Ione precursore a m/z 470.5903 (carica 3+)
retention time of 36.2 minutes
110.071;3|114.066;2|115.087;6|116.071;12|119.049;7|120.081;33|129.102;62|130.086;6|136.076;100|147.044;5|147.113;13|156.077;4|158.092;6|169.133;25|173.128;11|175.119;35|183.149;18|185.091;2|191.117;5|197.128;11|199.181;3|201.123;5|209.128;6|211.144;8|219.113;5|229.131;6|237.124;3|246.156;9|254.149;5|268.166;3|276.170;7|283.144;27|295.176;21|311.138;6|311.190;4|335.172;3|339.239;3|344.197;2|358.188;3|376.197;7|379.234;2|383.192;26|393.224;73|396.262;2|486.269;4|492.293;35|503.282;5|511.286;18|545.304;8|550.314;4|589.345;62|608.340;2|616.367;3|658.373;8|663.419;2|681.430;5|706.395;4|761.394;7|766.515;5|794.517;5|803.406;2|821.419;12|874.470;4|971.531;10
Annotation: y1 +R (175.119), y2 +A (246.156), y3 +F (393.224), y4 +V (492.293), y5 +P (589.345), y5 2+ (295.176), y7 +GD (761.394), y8 +I (874.470), y9 +P (971.531), y9 2+ (486.269), y10 2+ +K (550.314), b2 +YF (311.138), b6 (706.395), b7 +D (821.419), y1-NH3 (158.092), y2-NH3 (229.131), y3-NH3 (376.197), b7-H2O (803.406), a2 (283.144), int(PV-CO) (169.133), int(PI-CO) (183.149), int(FA-CO) (191.117), int(PV) (197.128), int(PI) (211.144), int(FA) (219.113), int(PIG) (268.166), int(FK) (276.170), int(KPI) (339.239), int(PVF) (344.197), int(PIGD) (383.192), int(KPIG) (396.262), immonium F (120.081), immonium Y (136.076)
Best match: YFKPIGDPVFAR
ID confidence: high, 99%
Modified residues: none
Chemical formula: C69H100N16O16
Error: -0.9 ppm
Bond coverage: 10 of 11
Source protein: Structural maintenance of chromosomes flexible hinge domain-containing protein 1 (SMCHD1, A6NHR9)
Species: Homo sapiens
Residues whose order the peaks leave open: Y1-F2

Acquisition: Taxon: Homo sapiens. Recorded for this sample: run type: fraction series; strain: HCCLM3; material: cells; health: hepatocellular carcinoma; method: Q Exactive, data-dependent LC-MS/MS. Fragmentation technique: HCD.